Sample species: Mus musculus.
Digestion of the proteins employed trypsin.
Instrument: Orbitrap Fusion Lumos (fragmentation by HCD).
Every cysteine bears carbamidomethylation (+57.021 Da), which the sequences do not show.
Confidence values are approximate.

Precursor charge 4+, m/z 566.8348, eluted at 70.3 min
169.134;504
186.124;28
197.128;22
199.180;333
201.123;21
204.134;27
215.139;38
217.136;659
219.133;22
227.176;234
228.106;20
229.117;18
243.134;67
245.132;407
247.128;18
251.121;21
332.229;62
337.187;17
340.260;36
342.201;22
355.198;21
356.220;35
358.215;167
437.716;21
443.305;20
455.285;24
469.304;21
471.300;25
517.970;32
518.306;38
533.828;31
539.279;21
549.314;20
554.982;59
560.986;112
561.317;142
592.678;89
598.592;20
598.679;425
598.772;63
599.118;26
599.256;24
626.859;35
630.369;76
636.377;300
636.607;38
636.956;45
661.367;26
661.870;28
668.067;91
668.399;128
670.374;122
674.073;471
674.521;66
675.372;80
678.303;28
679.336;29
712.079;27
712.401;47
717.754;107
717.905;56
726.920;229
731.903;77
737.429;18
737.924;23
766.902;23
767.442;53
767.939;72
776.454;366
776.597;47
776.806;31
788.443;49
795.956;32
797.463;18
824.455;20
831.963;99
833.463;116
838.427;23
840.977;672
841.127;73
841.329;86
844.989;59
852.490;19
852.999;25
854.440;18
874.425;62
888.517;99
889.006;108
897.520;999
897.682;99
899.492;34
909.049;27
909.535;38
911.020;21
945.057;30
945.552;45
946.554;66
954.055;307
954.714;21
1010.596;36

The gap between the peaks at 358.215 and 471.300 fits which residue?
The distance between the peaks is 113.085, which fits the residue mass of leucine or isoleucine (L/I), 113.084.

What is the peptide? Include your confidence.
* LMLLLEVISGERLPRPDKGK, firm

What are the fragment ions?
y2-H2O = 186.12; internal LL-CO = 199.18; internal IS = 201.12; y2 = 204.13; internal LE-CO = 215.14; a2 = 217.14; internal LL = 227.18; internal EV = 229.12; internal LE = 243.13; b2 = 245.13; y3 = 332.23; internal LLL = 340.26; y6-NH3^2+ = 342.20; y9^3+ = 356.22; b3 = 358.22; a4 = 443.31; internal LLEV = 455.29; internal LLLE = 469.30; b4 = 471.30; y14^3+ = 517.97; y14^3+ 13C = 518.31; y9^2+ = 533.83; y15^3+ = 560.99; y15^3+ 13C = 561.32; y16^3+ = 598.68; y11^2+ = 626.86; y17^3+ = 636.38; y12-H2O^2+ = 661.37; y12-NH3^2+ = 661.87; y12^2+ = 670.37; y18^3+ = 674.07; y19^3+ = 717.75; y13-H2O^2+ = 717.91; y13^2+ = 726.92; y14-H2O^2+ = 767.44; y14-NH3^2+ = 767.94; y14^2+ = 776.45; y7 = 797.46; y15-H2O^2+ = 831.96; y15^2+ = 840.98; b15-NH3^2+ = 852.49; b15-NH3^2+ 13C = 853.00; y16-H2O^2+ = 888.52; y16-NH3^2+ = 889.01; y16^2+ = 897.52; b16^2+ = 909.54; y17-H2O^2+ = 945.06; y17-NH3^2+ = 945.55; y17^2+ = 954.06; y18^2+ = 1010.60

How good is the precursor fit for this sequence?
theoretical_mz=566.8344; error=+0.7 ppm.